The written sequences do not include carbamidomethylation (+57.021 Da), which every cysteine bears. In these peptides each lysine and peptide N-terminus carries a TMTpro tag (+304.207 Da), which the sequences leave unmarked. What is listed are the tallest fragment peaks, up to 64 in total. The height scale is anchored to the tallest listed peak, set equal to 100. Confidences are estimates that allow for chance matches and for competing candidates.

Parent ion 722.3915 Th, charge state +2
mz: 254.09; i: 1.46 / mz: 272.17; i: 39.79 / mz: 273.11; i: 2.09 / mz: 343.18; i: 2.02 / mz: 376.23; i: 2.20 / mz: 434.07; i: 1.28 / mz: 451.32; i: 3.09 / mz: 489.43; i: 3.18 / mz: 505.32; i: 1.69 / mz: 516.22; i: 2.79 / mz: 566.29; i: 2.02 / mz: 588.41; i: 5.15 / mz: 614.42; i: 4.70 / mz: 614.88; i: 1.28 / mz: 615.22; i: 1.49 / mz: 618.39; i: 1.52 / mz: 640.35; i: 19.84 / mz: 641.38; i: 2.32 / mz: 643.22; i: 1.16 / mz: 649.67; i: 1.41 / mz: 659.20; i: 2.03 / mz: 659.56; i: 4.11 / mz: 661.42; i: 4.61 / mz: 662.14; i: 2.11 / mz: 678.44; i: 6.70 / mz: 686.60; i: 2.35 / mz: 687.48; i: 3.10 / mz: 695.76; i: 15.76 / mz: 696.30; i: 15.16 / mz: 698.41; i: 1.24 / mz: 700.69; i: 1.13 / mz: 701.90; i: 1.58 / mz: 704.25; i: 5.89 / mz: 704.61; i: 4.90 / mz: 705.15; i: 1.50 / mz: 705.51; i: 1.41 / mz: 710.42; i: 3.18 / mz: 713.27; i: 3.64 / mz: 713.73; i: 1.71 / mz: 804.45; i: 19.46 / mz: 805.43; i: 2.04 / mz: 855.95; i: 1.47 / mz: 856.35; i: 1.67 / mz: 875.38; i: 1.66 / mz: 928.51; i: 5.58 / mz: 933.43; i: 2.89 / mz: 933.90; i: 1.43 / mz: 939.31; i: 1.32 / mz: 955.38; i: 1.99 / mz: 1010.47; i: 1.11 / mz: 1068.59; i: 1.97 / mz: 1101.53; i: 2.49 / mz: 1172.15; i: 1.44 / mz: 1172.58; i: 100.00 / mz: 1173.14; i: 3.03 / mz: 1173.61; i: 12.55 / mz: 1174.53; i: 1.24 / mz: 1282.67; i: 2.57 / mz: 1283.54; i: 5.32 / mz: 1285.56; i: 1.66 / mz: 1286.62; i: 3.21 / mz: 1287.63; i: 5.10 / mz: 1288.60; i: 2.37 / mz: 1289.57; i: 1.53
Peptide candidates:
1. EALADAPEAPR (confidence 99%)
Modifications: only the fixed ones | Elemental formula: C56[13C]7H103N15[15N]2O21 | Theoretical neutral mass: 1442.7690 Da | Mass error: -0.4 ppm | Share of listed intensity explained: 52% | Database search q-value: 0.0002 | Organism: Streptomyces formicae
Annotation: 272.17 (y2) | 343.18 (y3) | 640.35 (y6) | 641.38 (y6 13C) | 661.42 (a4) | 804.45 (b5) | 805.43 (b5 13C) | 1101.53 (b8) | 1172.58 (b9)

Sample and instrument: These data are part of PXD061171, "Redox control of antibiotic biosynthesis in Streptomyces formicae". Species: Streptomyces formicae. The sample: material: whole-cell biomass; medium: SFM agar; time: 5 days growth. Proteolytic enzyme: trypsin. MS/MS on Orbitrap Eclipse, fragmentation by CID. The fragment scans are low resolution (about ±0.5 m/z).